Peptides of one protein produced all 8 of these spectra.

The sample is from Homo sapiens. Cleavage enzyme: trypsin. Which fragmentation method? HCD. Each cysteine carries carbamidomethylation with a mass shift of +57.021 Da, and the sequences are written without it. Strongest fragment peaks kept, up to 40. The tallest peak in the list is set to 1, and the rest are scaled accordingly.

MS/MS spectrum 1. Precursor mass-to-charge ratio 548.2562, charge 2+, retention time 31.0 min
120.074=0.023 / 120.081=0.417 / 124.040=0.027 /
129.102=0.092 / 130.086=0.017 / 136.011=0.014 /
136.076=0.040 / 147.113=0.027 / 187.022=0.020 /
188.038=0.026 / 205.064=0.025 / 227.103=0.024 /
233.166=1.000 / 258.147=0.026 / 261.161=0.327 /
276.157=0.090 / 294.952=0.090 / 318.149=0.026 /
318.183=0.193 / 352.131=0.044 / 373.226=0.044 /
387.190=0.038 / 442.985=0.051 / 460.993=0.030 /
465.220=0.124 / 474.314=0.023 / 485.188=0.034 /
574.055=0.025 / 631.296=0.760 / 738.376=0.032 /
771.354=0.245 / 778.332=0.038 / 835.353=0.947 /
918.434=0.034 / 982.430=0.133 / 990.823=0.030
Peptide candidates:
1. LFGM(ox)PEEEK | confident
Annotated peaks:
- imm F, 120.08
- y1-H2O, 129.10
- y1-NH3, 130.09
- y1, 147.11
- internal-GM(ox), 205.06
- internal-PE, 227.10
- a2, 233.17
- y2-H2O, 258.15
- b2, 261.16
- y2, 276.16
- b3, 318.18
- internal-FGM(ox), 352.13
- y3-H2O, 387.19
- b4, 465.22
- internal-PEEE, 485.19
- y5, 631.30
- y7-CH4SO, 771.35
- y6, 778.33
- y7, 835.35
- y8, 982.43

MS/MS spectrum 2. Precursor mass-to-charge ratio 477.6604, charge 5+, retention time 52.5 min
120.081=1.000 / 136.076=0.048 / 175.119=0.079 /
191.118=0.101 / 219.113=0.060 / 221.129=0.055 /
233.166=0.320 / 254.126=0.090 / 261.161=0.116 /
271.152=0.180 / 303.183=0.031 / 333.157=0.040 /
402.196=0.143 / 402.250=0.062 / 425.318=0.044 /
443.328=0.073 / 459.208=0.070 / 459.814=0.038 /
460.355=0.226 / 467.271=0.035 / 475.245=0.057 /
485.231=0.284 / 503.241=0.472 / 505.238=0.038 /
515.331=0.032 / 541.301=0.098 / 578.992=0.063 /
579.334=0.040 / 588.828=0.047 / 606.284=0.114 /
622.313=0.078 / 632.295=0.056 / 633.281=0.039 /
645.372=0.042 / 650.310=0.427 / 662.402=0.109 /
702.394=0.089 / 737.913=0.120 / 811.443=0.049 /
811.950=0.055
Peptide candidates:
1. NRMTFLFANLKDRDFLVQR | confident
Annotated peaks:
- imm F, 120.08
- y1, 175.12
- internal-FA-CO, 191.12
- internal-FA, 219.11
- internal-FL-CO, 233.17
- b2-NH3, 254.13
- internal-FL, 261.16
- b2, 271.15
- y2, 303.18
- internal-FAN, 333.16
- b3, 402.20
- y3, 402.25
- y7^2, 467.27
- a4, 475.25
- b4-H2O, 485.23
- b4, 503.24
- y4, 515.33
- y13^3, 541.30
- y14^3, 578.99
- y9^2, 588.83
- a5, 622.31
- b5-H2O, 632.30
- b5-NH3, 633.28
- y10^2, 645.37
- b5, 650.31
- y5, 662.40
- y11^2, 702.39
- y12^2, 737.91
- y13^2, 811.44
- y13^2 13C, 811.95

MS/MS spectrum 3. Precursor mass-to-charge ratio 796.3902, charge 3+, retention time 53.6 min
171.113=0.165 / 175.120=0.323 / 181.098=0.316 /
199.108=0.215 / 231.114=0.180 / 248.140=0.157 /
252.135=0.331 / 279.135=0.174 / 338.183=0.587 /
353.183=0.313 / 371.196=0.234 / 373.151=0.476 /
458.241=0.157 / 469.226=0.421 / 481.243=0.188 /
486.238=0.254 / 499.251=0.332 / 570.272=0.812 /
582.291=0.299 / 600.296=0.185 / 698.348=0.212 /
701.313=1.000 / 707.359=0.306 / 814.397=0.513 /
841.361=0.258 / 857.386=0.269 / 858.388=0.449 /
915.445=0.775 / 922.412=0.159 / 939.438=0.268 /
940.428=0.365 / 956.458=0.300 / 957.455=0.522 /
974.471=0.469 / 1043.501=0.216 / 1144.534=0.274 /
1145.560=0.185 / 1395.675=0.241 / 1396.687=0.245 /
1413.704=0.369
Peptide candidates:
1. QFNLNGNSVPTATQTLMTMYR | confident
Annotated peaks:
- internal-PT-CO, 171.11
- y1, 175.12
- internal-PT-H2O, 181.10
- internal-PT, 199.11
- a2, 248.14
- y2, 338.18
- internal-PTAT, 371.20
- b3-NH3, 373.15
- y3, 469.23
- b4-NH3, 486.24
- internal-PTATQ, 499.25
- y4, 570.27
- internal-PTATQT, 600.30
- y12-H2O^2, 698.35
- y5, 701.31
- y6, 814.40
- b8-H2O, 857.39
- y7, 915.45
- b9-H2O, 956.46
- b9-NH3, 957.46
- b9, 974.47
- y8, 1043.50
- y12-H2O, 1395.68
- y12-H2O 13C, 1396.69
- y12, 1413.70

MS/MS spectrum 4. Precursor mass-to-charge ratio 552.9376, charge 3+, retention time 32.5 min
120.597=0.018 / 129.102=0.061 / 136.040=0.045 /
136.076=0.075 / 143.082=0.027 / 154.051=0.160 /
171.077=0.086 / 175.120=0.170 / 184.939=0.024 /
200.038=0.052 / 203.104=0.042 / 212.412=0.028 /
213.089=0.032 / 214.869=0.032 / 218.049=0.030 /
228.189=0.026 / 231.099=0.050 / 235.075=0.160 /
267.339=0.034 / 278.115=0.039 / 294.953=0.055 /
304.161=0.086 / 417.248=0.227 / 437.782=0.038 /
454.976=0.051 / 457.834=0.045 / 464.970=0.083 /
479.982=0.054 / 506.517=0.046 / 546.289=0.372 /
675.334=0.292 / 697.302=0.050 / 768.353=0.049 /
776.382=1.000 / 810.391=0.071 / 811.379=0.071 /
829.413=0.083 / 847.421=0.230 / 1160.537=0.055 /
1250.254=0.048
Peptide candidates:
1. SM(ox)GKYNLATEEIER | confident
Annotated peaks:
- imm Y, 136.08
- b2-CH4SO, 171.08
- y1, 175.12
- internal-TE-CO, 203.10
- internal-TE-H2O, 213.09
- internal-TE, 231.10
- b2, 235.08
- internal-YN, 278.12
- y2, 304.16
- y3, 417.25
- y4, 546.29
- y5, 675.33
- b6, 697.30
- y6, 776.38
- b7, 810.39
- y7-H2O, 829.41
- y7, 847.42

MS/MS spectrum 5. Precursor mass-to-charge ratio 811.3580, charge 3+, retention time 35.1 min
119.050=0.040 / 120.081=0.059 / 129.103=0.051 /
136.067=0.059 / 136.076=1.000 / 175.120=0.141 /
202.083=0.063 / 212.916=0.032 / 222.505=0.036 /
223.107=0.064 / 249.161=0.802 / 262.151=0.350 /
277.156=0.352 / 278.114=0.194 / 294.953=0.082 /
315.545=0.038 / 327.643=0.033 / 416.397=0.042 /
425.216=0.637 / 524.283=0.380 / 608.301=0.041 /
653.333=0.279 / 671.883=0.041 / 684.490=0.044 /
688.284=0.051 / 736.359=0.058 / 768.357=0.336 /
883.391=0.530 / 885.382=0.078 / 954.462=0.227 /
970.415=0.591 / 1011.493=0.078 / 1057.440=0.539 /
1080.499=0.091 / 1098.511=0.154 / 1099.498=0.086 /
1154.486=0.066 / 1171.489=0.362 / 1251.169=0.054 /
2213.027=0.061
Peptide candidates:
1. IYSDKEFAGSYNSSDDEVYSR | confident
Annotated peaks:
- imm F, 120.08
- imm Y, 136.08
- y1, 175.12
- internal-NS, 202.08
- a2, 249.16
- y2, 262.15
- b2, 277.16
- internal-YN, 278.11
- y3, 425.22
- y4, 524.28
- y5, 653.33
- b6, 736.36
- y6, 768.36
- y7, 883.39
- b8, 954.46
- y8, 970.42
- b9, 1011.49
- y9, 1057.44
- b10-H2O, 1080.50
- b10, 1098.51
- y10, 1171.49

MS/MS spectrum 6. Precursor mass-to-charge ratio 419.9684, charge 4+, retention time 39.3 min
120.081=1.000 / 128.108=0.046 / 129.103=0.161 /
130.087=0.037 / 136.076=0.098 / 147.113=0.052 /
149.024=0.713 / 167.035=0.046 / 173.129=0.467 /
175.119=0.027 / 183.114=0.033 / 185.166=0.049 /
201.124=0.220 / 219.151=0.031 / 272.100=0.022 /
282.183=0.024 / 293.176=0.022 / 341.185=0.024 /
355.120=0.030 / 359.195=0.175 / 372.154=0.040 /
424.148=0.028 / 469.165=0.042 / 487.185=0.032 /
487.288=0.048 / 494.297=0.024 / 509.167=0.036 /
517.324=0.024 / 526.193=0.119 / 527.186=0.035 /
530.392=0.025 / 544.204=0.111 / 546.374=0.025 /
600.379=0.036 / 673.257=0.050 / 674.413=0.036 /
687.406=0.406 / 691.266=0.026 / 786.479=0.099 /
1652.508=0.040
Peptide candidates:
1. QGADDGFVTVSLKPDK | confident
Annotated peaks:
- imm F, 120.08
- y1-H2O, 129.10
- y1-NH3, 130.09
- y1, 147.11
- internal-VT-CO, 173.13
- internal-VT-H2O, 183.11
- internal-VT, 201.12
- y3-H2O, 341.19
- b4-NH3, 355.12
- y3, 359.20
- b4, 372.15
- b5-H2O, 469.17
- b5, 487.19
- y4, 487.29
- b6-H2O, 526.19
- b6-NH3, 527.19
- b6, 544.20
- y5, 600.38
- b7-H2O, 673.26
- y6, 687.41
- b7, 691.27
- y7, 786.48

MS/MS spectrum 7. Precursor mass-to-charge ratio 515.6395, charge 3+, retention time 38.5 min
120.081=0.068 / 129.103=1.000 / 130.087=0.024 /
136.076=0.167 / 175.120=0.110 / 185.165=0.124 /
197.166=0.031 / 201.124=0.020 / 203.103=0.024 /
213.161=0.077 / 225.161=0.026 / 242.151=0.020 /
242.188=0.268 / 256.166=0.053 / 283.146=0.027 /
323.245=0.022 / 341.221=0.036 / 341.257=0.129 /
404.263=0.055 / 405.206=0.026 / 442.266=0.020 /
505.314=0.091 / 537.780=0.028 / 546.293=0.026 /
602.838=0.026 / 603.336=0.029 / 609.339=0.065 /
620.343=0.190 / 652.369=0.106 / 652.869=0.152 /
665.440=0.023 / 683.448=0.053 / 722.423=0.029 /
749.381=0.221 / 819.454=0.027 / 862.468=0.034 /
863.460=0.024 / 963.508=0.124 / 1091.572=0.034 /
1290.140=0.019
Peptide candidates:
1. LKVIQTLEDTTKR | confident
Annotated peaks:
- y1, 175.12
- internal-VI-CO, 185.17
- internal-TT, 203.10
- internal-VI, 213.16
- b2-NH3, 225.16
- internal-IQ, 242.15
- b2, 242.19
- b3-H2O, 323.25
- internal-VIQ, 341.22
- b3, 341.26
- y3, 404.26
- internal-VIQT, 442.27
- y4, 505.31
- y9-NH3^2, 537.78
- y9^2, 546.29
- y10^2, 602.84
- y10^2 13C, 603.34
- y5, 620.34
- y11^2, 652.37
- y11^2 13C, 652.87
- b6-H2O, 665.44
- b6, 683.45
- y6, 749.38
- y7, 862.47
- y8, 963.51
- y9, 1091.57

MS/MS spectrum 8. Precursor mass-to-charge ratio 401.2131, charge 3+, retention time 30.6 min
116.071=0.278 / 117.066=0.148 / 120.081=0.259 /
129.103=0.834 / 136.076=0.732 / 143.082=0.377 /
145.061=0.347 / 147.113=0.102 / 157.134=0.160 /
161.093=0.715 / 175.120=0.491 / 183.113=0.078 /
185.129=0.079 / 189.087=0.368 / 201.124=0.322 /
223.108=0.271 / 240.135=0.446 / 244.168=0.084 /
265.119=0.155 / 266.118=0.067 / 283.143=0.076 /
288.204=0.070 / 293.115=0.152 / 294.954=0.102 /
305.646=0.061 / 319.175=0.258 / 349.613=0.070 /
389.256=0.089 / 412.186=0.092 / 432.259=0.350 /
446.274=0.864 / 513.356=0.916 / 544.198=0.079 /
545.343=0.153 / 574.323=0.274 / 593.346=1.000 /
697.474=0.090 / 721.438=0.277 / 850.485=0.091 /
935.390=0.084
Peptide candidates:
1. TSYEKFGTIR | confident
Annotated peaks:
- imm F, 120.08
- imm Y, 136.08
- a2, 161.09
- y1, 175.12
- b2, 189.09
- internal-YE-CO, 265.12
- y2, 288.20
- internal-YE, 293.12
- y3, 389.26
- y4, 446.27
- y5, 593.35
- y6, 721.44
- y7, 850.49

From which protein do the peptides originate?
TBC1 domain family member 9 (TBC1D9, Q6ZT07).

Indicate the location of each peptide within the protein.
LFGMPEEEK (151-159), NRMTFLFANLKDRDFLVQR (376-394), IYSDKEFAGSYNSSDDEVYSR (406-426), QFNLNGNSVPTATQTLMTMYR (448-468), SMGKYNLATEEIER (549-562), TSYEKFGTIR (776-785), LKVIQTLEDTTKR (798-810), QGADDGFVTVSLKPDK (976-991).

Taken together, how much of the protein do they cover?
They cover 10% of the protein, 123 of its 1266 residues.